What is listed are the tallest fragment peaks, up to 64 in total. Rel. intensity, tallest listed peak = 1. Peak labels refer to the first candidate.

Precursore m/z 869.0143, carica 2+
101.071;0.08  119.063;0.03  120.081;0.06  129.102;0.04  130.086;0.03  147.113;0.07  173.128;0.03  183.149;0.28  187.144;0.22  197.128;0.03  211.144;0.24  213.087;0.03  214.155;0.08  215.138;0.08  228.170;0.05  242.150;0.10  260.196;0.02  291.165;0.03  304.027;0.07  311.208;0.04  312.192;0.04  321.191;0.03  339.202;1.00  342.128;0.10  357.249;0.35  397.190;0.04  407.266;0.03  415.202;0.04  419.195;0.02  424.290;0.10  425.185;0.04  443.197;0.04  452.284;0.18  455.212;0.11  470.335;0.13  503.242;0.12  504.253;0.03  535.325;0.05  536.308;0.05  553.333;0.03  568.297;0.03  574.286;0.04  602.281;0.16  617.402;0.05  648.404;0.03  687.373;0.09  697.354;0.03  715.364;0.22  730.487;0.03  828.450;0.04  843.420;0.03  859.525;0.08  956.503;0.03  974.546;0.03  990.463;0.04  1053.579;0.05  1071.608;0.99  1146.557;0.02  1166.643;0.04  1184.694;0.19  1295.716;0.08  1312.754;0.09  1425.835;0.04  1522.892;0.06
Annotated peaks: {"y1 +K": 147.11, "y2 +L": 260.20, "y3 +P": 357.25, "y4 +L": 470.34, "y5 +F": 617.40, "y6 +L": 730.49, "y7 +E": 859.53, "y8 +D": 974.55, "y9 +P": 1071.61, "y9++": 536.31, "y10 +I": 1184.69, "y11 +Q": 1312.75, "y12 +L": 1425.84, "y13 +P": 1522.89, "b2 +TL": 215.14, "b3 +P": 312.19, "b5 +LQ": 553.33, "y1-H2O": 129.10, "y1-NH3": 130.09, "y11-NH3": 1295.72, "b2-H2O": 197.13, "b4-H2O": 407.27, "b5-H2O": 535.33, "b6-H2O": 648.40, "a2": 187.14, "internal-LP-CO": 183.15, "internal-LP": 211.14, "internal-PD": 213.09, "internal-LQ-CO": 214.16, "internal-LQ": 242.15, "internal-PLQ": 339.20, "internal-PDE": 342.13, "internal-LPLQ": 452.28, "internal-IPDE": 455.21, "internal-PDELF": 602.28, "internal-PDELFL": 715.36, "Q immonium": 101.07, "F immonium": 120.08}
Putative IDs:
1) TLPLQIPDELFLPLK (0.99)
Modifications: none
Chemical formula: C84H137N17O22
Theoretical neutral mass: 1736.0124 Da
Mass error: +0.9 ppm
From protein: Auxin efflux carrier (AEC) family protein (HCBAA847_0496, A0AAI8MLG0)
Precursor neutral mass: 1736.014 Da
Order taken from the database: T1-L2

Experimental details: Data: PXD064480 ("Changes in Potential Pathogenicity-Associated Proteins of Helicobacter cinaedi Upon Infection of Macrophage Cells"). Sample: Helicobacter cinaedi CCUG 18818 = ATCC BAA-847. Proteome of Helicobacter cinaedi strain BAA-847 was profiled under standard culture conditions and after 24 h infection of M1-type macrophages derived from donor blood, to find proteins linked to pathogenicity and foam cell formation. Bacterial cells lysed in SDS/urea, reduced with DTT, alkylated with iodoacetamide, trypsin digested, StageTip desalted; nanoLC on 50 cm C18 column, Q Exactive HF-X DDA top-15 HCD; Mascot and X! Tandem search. The sample: strain: ATCC BAA-847. Enzyme: trypsin.